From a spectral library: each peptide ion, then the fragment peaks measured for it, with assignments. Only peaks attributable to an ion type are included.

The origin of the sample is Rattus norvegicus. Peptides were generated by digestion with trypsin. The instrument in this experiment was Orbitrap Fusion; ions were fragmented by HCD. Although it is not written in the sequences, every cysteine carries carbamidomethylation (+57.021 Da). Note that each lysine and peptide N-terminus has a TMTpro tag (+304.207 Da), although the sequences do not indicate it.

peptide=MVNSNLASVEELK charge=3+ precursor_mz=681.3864
159.113  0.15 "internal-SV-28"
184.072  0.04 "internal-NS-18"
187.108  0.08 "internal-SV"
201.123  0.04 "internal-VE-28"
202.082  0.09 "internal-NS"
214.119  0.05 "internal-VN"
229.118  0.06 "internal-VE"
231.098  0.03 "internal-EE-28"
241.082  0.06 "internal-EE-18"
259.092  0.10 "internal-EE"
282.706  0.03 "y2(2+)"
298.115  0.03 "internal-NSN-18"
305.214  0.15 "tag ion"
316.125  0.03 "internal-NSN"
316.150  0.04 "internal-SVE"
358.161  0.03 "internal-VEE"
408.260  0.04 "a1"
436.255  0.43 "b1"
445.193  0.03 "internal-SVEE"
451.320  1.00 "y1"
535.323  0.36 "b2"
564.404  0.42 "y2"
649.366  0.37 "b3"
675.436  0.07 "y3-18"
693.446  0.21 "y3"
718.387  0.13 "b4-18"
736.398  0.19 "b4"
804.478  0.06 "y4-18"
822.446  0.04 "a5"
822.489  0.28 "y4"
832.430  0.06 "b5-18"
850.441  0.73 "b5"
921.556  0.05 "y5"
935.530  0.03 "a6"
936.533  0.03 "a6 M+1"
963.524  0.12 "b6"
1008.589  0.08 "y6"
1034.562  0.07 "b7"
1103.583  0.11 "b8-18"
1121.593  0.04 "b8"
Match probability: 99%

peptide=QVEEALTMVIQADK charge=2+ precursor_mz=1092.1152
268.165  0.06 "internal-ALT-18"
286.177  0.11 "internal-ALT"
305.215  0.56 "tag ion"
405.278  0.11 "a1"
433.273  0.69 "b1"
451.320  1.00 "y1"
532.342  0.27 "b2"
566.347  0.26 "y2"
633.387  0.06 "a3"
637.384  0.25 "y3"
661.384  0.29 "b3"
748.415  0.06 "y4-17"
762.430  0.08 "a4"
765.441  0.28 "y4"
790.427  0.32 "b4"
861.463  0.50 "b5"
878.527  0.20 "y5"
974.548  0.37 "b6"
977.593  0.10 "y6"
1057.584  0.22 "b7-18"
1075.595  0.36 "b7"
1108.633  0.10 "y7"
1188.627  0.15 "b8-18"
1206.635  0.09 "b8"
1209.683  0.11 "y8"
1305.705  0.20 "b9"
1418.789  0.08 "b10"
Match probability: 99%

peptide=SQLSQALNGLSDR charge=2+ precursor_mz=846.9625
158.092  0.14 "y1-17"
175.119  1.00 "y1"
216.098  0.06 "internal-SQ"
273.119  0.10 "y2-17"
285.156  0.09 "internal-LNG"
290.146  0.08 "y2"
305.214  0.17 "tag ion"
360.151  0.13 "y3-17"
364.251  0.11 "a1"
377.178  0.10 "y3"
392.246  0.36 "b1"
492.310  0.09 "a2"
502.295  0.08 "b2-18"
520.305  0.51 "b2"
547.283  0.23 "y5"
605.394  0.15 "a3"
633.388  0.32 "b3"
644.299  0.14 "y6-17"
661.325  0.17 "y6"
702.411  0.06 "b4-18"
720.420  0.15 "b4"
774.410  0.12 "y7"
830.470  0.08 "b5-18"
837.957  0.13 "p-18(2+)"
838.451  0.24 "p-17(2+)"
919.516  0.29 "b6"
956.477  0.06 "y9-17"
973.505  0.11 "y9"
1032.600  0.11 "b7"
1060.537  0.44 "y10"
1146.643  0.10 "b8"
1173.622  0.21 "y11"
1203.666  0.08 "b9"
1284.650  0.06 "y12-17"
1301.679  0.17 "y12"
Match probability: 99%